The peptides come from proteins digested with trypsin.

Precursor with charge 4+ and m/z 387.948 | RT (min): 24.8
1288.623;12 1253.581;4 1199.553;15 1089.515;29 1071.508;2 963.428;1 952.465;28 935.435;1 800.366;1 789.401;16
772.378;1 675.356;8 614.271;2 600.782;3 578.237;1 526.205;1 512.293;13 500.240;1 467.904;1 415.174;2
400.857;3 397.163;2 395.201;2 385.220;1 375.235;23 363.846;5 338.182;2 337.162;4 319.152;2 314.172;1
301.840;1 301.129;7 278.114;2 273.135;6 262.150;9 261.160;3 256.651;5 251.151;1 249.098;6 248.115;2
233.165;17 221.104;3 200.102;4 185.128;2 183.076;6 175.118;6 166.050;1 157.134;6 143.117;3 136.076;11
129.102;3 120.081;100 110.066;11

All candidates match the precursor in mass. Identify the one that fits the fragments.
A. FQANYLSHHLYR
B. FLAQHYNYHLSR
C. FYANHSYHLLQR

FLAQHYNYHLSR, option B. Matched b and y ion counts: 3 for A, 15 for B and 2 for C.

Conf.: 0.99
Explained peaks: 120.08 -> Imm-F, 1089.52 -> y_8, 952.47 -> y_7, 375.24 -> y_3, 233.17 -> a_2, 789.40 -> y_6, 1199.55 -> y_9-H2O, 512.29 -> y_4, 1288.62 -> y_10, 136.08 -> Imm-Y, 262.15 -> y_2, 675.36 -> y_5, 301.13 -> int. HY, 175.12 -> y_1, 273.14 -> int. HY-CO, 157.13 -> int. LA-CO, 363.85 -> y_8^3+, 256.65 -> y_4^2+, 200.10 -> int. AQ, 337.16 -> int. AQH, 600.78 -> y_9-NH3^2+, 261.16 -> b_2, 338.18 -> y_5^2+, 278.11 -> int. YN, 185.13 -> int. LA, 395.20 -> y_6^2+, 415.17 -> int. HYN, 1071.51 -> y_8-H2O, 251.15 -> int. HL, 772.38 -> y_6-NH3, 578.24 -> int. HYNY, 467.90 -> y_11^3+, 935.44 -> y_7-NH3